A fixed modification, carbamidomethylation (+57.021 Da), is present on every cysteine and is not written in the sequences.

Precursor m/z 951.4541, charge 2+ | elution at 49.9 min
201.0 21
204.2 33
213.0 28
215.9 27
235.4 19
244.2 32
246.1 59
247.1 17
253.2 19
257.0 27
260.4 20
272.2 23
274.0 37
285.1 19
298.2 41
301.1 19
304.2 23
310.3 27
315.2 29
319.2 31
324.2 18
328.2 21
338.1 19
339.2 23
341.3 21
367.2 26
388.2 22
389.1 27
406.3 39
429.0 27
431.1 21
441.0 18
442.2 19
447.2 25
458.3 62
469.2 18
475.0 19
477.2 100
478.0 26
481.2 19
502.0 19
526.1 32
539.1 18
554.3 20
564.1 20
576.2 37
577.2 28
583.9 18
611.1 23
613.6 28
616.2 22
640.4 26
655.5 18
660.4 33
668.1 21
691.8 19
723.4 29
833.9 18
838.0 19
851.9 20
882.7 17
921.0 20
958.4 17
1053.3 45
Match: ALICIDYTNDFVASDGK - very high
PTMs: only the fixed ones
Chemical formula: C83H128N20O29S
Error: +3.1 ppm
Matched intensity: 29%
Backbone bonds with an ion: 9 of 16
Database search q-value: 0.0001
From protein: Uncharacterized isochorismatase family protein PncA (pncA, O32091)
Residues: 4-20
Observed mass: 1900.894 Da
Residues the ladder does not order: A1-I3, I5-Y7, T8-D10, G16-K17
Fragment ions: 204.2: y2 | 298.2: b3 | 319.2: y3 | 388.2: y4-H2O | 389.1: y4-NH3 | 406.3: y4 | 458.3: b4 | 477.2: y5 | 478.0: y5 13C | 576.2: y6 | 723.4: y7 | 1053.3: y10

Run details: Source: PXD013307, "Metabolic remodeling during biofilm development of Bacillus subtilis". The sample is from Bacillus subtilis subsp. subtilis NCIB 3610 = ATCC 6051 = DSM 10. Experimental condition: strain: NCIB 3610; material: pellicle biofilm cells; time: 28 h. enzyme=trypsin. Fragmented by HCD. Fragments were measured at unit resolution, so match them within 0.5 m/z.